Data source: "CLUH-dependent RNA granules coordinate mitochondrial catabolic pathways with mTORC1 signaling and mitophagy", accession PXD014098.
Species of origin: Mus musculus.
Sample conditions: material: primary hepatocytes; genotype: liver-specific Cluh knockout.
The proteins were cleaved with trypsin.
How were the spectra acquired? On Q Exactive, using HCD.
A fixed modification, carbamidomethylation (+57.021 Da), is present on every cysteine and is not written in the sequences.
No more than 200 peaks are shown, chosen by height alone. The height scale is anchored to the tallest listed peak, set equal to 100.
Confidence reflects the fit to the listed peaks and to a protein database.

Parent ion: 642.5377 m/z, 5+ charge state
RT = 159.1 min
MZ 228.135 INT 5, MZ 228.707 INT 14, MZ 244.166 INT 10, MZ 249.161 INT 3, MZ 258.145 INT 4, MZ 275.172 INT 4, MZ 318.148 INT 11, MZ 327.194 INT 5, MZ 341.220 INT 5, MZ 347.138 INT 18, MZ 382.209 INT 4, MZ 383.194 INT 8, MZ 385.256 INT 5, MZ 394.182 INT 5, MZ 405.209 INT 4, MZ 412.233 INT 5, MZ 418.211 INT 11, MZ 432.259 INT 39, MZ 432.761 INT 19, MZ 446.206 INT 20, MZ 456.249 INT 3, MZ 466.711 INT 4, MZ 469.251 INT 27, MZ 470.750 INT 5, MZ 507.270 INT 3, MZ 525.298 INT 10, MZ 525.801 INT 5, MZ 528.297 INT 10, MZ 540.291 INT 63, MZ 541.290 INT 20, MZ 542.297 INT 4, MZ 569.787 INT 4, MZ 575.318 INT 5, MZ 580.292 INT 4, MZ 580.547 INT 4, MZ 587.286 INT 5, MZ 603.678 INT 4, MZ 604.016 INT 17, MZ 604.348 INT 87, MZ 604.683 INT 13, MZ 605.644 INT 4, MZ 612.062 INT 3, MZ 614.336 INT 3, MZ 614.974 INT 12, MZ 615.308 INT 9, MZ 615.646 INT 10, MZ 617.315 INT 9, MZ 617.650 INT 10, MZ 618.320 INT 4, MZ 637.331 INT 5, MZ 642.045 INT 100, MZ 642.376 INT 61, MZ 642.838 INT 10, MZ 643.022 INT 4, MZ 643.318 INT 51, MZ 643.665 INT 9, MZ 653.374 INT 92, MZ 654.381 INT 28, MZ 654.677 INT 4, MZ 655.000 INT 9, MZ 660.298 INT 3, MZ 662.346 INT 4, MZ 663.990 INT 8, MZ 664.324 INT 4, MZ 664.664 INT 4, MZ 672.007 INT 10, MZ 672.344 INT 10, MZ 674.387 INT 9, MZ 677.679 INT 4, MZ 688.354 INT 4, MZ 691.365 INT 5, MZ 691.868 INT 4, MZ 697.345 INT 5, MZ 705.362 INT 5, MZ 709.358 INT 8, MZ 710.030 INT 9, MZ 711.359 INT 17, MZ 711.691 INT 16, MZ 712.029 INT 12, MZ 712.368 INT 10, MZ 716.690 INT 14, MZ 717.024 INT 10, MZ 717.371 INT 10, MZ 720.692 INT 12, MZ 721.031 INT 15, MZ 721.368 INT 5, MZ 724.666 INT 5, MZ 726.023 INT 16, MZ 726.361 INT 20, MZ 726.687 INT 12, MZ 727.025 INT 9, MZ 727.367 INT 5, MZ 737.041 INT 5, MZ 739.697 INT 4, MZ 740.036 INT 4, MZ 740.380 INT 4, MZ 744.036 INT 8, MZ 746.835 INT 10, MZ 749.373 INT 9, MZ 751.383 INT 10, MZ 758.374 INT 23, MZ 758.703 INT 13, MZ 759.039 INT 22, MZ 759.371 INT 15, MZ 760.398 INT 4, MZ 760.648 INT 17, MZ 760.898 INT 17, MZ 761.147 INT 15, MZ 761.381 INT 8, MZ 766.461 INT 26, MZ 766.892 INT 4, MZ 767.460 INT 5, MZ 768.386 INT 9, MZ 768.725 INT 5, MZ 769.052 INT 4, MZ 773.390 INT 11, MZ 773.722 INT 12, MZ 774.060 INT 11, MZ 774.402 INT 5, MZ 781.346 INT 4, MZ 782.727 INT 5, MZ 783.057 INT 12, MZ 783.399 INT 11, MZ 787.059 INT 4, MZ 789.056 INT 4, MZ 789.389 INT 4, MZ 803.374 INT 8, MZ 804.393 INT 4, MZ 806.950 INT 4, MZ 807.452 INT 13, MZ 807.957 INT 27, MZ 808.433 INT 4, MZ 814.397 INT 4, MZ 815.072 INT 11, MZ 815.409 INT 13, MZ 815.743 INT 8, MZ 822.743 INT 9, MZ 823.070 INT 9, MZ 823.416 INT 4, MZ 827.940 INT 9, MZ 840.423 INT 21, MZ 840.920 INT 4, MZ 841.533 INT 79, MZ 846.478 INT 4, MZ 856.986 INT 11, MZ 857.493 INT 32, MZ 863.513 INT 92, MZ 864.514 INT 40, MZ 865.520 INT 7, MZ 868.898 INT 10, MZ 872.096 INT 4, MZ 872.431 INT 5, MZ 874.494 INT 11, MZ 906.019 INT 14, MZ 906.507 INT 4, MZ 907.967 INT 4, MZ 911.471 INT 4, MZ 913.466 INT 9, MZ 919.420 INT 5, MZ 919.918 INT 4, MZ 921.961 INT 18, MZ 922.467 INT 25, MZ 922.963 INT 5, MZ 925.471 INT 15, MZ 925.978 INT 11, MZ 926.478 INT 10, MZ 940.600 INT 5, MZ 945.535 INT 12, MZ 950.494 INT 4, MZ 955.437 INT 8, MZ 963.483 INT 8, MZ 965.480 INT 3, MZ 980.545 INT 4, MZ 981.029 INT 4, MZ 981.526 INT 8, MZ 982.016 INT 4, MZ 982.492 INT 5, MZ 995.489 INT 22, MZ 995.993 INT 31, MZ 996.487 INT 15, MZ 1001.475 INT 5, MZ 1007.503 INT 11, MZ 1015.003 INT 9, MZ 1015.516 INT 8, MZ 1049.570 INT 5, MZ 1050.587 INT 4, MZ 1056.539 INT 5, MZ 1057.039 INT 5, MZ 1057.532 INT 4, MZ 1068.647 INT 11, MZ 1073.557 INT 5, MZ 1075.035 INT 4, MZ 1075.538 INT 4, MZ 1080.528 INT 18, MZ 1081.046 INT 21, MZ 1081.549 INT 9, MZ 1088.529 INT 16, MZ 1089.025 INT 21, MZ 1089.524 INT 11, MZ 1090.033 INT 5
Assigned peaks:
  258.145 y2-NH3
  275.172 y2
  318.148 b3
  327.194 y6²⁺
  383.194 b4-CH4SO
  394.182 int AGHQ
  412.233 y3
  432.259 y8²⁺
  432.761 y8²⁺ iso1
  469.251 y4
  525.298 y9²⁺
  525.801 y9²⁺ iso1
  540.291 y5
  541.290 y5 iso1
  542.297 y5 iso2
  617.315 b16³⁺
  617.650 b16³⁺ iso1
  653.374 y6
  654.381 y6 iso1
  720.692 b18³⁺
  721.031 b18³⁺ iso1
  721.368 b18³⁺ iso2
  740.380 y12-NH3²⁺
  766.461 y7
  767.460 y7 iso1
  782.727 b19³⁺
  783.057 b19³⁺ iso1
  815.072 b20³⁺
  815.409 b20³⁺ iso1
  815.743 b20³⁺ iso2
  846.478 y8-NH3
  863.513 y8
  864.514 y8 iso1
  865.520 y8 iso2
  925.471 b16²⁺
  925.978 b16²⁺ iso1
  926.478 b16²⁺ iso2
  980.545 y16²⁺
  1049.570 y9
  1080.528 b18²⁺
Top hit: AVM(+15.99)EALREEGFPIRPHYFWPLLAGHQK
Estimated confidence: probable
Elemental formula: C150H222N40O37S
Share of listed intensity explained: 28%
Bond coverage: 11 of 26
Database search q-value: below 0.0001
Source protein: Leucine-rich PPR motif-containing protein, mitochondrial (Lrpprc, Q6PB66)
Residues: 424-450
Species: Mus musculus